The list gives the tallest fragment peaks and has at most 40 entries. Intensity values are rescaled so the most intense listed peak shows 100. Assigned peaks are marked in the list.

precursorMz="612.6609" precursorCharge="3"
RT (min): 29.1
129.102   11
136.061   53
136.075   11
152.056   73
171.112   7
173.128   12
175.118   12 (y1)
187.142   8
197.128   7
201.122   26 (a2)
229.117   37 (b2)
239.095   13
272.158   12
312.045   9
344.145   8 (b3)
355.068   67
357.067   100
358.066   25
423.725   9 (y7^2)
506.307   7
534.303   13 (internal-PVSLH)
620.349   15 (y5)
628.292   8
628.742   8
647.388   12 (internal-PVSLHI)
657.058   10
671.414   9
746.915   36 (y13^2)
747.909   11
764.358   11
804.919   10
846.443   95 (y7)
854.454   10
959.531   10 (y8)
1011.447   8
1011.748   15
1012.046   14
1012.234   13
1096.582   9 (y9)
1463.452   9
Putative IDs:
1. LDDPVSLHIPEFANLR - 90%
Intensity explained: 34%
Bond coverage: 7 of 15
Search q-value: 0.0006
From protein: Beta-lactamase family protein (CCNA_01638, A0A0H3C8K6)
Measured neutral mass: 1834.961 Da
Order taken from the database: L1-D2, P4-L7, P10-E11, F12-L15

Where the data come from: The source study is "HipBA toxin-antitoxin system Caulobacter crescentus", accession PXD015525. Material from Caulobacter vibrioides NA1000 was analysed. Experimental condition: strain: NA1000; material: cells; genotype: wild type; time: exponential phase; medium: PYE; extract: SCX fraction, IMAC phosphopeptide enrichment. Digestion of the proteins employed trypsin. Fragmentation by HCD; spectra measured on Q Exactive.